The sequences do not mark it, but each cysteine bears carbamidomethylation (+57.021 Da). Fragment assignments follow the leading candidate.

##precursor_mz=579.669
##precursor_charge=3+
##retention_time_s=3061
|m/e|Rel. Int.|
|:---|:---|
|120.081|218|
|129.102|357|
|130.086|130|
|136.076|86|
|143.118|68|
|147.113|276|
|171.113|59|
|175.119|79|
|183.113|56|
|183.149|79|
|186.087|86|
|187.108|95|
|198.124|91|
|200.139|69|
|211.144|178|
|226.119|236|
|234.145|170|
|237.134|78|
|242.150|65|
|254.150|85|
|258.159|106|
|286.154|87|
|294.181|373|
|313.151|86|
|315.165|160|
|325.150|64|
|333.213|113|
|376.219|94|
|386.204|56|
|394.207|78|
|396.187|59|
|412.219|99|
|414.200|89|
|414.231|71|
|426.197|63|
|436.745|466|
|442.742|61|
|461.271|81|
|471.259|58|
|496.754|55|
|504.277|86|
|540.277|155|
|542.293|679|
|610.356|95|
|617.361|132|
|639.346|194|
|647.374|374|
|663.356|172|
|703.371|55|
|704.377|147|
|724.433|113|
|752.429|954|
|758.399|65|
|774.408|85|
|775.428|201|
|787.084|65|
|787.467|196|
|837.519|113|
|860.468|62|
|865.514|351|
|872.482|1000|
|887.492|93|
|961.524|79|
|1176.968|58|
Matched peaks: y1 +K (147.113) | y2 +S (234.145) | y3 +V (333.213) | y4 +Q (461.271) | y6 +SV (647.374) | y7 +Q (775.428) | y8 +P (872.482) | y8^2 (436.745) | b5 (471.259) | b6 +A (542.293) | b7 +P (639.346) | b8 +L (752.429) | b9 +L (865.514) | y1-H2O (129.102) | y1-NH3 (130.086) | y7-NH3 (758.399) | a8 (724.433) | a9 (837.519) | internal PL-CO (183.149) | internal SV (187.108) | internal PQ-CO (198.124) | internal PL (211.144) | internal PQ (226.119) | internal PQS (313.151) | internal QSV (315.165) | internal PQSV (412.219) | internal PSSAA (414.200) | internal SVQV (414.231) | internal PQSVQ (540.277)
Proposed peptide: KPSSAAPLLPQSVQVSK
Est. probability: 99%
Alternatives: none
Modified residues: none
Formula: C77H133N21O24
Theoretical neutral mass: 1735.9832 Da
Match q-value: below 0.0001
Precursor neutral mass: 1735.985 Da

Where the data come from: Species: Dicentrarchus labrax. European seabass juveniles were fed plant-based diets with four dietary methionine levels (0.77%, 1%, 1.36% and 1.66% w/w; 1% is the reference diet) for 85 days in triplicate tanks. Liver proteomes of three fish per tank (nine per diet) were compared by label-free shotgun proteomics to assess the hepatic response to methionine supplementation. The sample: material: liver; time: 85 days of feeding. Digest: trypsin. Spectra from Q Exactive.